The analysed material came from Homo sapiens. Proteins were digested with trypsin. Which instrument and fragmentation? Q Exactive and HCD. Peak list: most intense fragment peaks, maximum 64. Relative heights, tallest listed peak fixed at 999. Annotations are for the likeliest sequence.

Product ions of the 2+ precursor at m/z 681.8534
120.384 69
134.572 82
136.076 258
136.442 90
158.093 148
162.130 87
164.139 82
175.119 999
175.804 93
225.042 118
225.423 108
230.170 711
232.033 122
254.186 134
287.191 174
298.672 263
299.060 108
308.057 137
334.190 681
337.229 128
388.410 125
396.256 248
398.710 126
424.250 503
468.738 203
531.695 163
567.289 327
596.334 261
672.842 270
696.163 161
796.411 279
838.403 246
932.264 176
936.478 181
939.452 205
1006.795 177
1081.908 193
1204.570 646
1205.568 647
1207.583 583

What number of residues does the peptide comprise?
11 residues.

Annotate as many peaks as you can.
136.076: imm Y, 158.093: y1-NH3, 175.119: y1, 230.170: cleaved tag, 287.191: b1, 334.190: b5++, 396.256: a2, 398.710: b6++, 424.250: b2, 468.738: b8-H2O++, 567.289: y5, 596.334: b4, 672.842: prec-H2O++, 796.411: b6, 838.403: y8, 936.478: b8-H2O, 939.452: y9

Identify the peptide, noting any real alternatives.
[TMT6plex]-GHTAAEASYAR - 0.99

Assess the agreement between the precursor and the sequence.
Against the calculated m/z of 681.8518, the error is +2.3 ppm.